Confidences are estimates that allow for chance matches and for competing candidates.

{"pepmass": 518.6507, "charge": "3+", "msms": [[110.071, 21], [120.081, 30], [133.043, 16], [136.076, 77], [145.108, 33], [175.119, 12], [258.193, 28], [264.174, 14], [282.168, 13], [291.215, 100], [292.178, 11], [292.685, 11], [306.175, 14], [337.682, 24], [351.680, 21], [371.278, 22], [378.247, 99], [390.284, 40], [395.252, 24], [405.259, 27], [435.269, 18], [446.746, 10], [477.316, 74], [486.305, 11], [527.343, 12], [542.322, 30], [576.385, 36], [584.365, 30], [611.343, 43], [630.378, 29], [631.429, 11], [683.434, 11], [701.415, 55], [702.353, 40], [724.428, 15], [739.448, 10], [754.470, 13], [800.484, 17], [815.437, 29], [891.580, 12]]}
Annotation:
y1	291.215
b5	701.415
y2	390.284
cleaved tag	145.108
y4	584.365
b4	630.378
immonium H	110.071
b6	800.484
immonium C(cam)	133.043
y3^2+	264.174
y6	754.470
y3	527.343
y4^2+	292.685
y5	683.434
Sequence: [iTRAQ4plex]-VLC[Carbamidomethyl]LAVAVGHVK[iTRAQ4plex], probability 98%
Elemental formula: C65[13C]6H124N18[15N]2O16S
Theoretical neutral mass: 1552.9367 Da
Matched intensity: 35%
Bond coverage: 8 of 11
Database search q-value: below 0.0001
Protein: Large ribosomal subunit protein uL1 (Rpl10a, P53026)
Protein positions: 162-173

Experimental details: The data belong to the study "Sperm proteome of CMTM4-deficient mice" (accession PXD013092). The biological material was derived from Mus musculus. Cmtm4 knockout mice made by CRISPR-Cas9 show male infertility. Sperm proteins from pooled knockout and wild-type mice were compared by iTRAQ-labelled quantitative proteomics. The proteins had been digested by trypsin. Instrument used: Q Exactive.